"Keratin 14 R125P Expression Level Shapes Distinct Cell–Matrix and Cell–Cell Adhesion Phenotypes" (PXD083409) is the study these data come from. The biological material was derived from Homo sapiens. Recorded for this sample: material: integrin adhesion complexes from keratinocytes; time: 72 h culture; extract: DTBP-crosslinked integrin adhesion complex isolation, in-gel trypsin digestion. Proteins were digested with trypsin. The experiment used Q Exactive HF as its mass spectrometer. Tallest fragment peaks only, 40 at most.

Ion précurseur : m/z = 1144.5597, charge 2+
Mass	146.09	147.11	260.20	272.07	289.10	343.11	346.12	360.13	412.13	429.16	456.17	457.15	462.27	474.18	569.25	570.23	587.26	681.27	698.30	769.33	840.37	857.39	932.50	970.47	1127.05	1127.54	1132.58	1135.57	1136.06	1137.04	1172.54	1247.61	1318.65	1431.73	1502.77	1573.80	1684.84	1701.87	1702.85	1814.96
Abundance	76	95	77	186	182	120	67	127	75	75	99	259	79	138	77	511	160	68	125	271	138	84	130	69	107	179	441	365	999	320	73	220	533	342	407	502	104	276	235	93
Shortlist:
* QC[Carbamidomethyl]ANLQAAIADAEQRGEMALK (secure, 99%)
Calculated monoisotopic mass: 2287.1049 Da
Precursor mass error: -0.0 ppm
Explained intensity: 81%
Backbone bonds with an ion: 14 of 20
Neutral mass: 2287.105 Da
Stretches of unproven order: Q1-C2, A12-E13, Q14-E17, M18-A19
Explained peaks: parent-NH3 2+ at 1136.06, y12 at 1318.65, b5-NH3 at 570.23, y15 at 1573.80, y10 at 1132.58, y14 at 1502.77, y13 at 1431.73, y16 at 1701.87, b7-NH3 at 769.33, b4-NH3 at 457.15, y11 at 1247.61, b2-NH3 at 272.07, b2 at 289.10, b5 at 587.26, b8-NH3 at 840.37, b4 at 474.18, y8 at 932.50, b3 at 360.13, b6-NH3 at 698.30, b3-NH3 at 343.11, y16-NH3 at 1684.84, b4-H2O at 456.17, y1 at 147.11, y17 at 1814.96, b8 at 857.39, y4 at 462.27, b5-H2O at 569.25, y2 at 260.20, b9 at 970.47, int. C[Carbamidomethyl]AN at 346.12